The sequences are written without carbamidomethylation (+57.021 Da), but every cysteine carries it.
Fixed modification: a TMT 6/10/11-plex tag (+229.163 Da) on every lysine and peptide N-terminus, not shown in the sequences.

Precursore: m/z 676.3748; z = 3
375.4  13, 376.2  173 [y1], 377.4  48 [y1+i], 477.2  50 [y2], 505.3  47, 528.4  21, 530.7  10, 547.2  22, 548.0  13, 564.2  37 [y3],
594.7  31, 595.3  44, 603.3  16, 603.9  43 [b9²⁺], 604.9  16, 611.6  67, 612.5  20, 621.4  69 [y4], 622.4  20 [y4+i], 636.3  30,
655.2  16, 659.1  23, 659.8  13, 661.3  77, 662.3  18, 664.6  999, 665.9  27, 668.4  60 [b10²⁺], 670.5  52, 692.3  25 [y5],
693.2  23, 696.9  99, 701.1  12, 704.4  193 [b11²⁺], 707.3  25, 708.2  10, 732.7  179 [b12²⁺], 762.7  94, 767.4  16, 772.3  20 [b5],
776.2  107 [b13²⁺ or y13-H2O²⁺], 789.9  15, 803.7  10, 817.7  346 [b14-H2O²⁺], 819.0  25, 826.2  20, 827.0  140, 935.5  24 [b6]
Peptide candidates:
1) QTEIAYGTLEAGSTK, 99%
Elemental formula: C83[13C]8H149N19[15N]2O30
Calculated mass: 2026.0988 Da
Precursor error: +1.8 ppm
Cleavages seen: 8 of 14
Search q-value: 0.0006
Measured neutral mass: 2026.103 Da
Stretches of unproven order: Q1-A5, G7-L9

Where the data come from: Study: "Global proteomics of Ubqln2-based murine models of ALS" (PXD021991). Species in the dataset: Homo sapiens and Mus musculus. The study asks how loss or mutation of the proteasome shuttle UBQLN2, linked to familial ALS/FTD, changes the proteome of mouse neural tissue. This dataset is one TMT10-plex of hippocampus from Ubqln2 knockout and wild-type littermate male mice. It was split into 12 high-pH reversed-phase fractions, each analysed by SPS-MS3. The sample: material: hippocampus; tmt channels: Ubqln2 knockout and wild type littermates mixed; method: TMT10-plex SPS-MS3, Orbitrap Fusion; fraction: 2. The sample was digested using trypsin. Frag. method: CID. The fragment scans are low resolution (about ±0.5 m/z).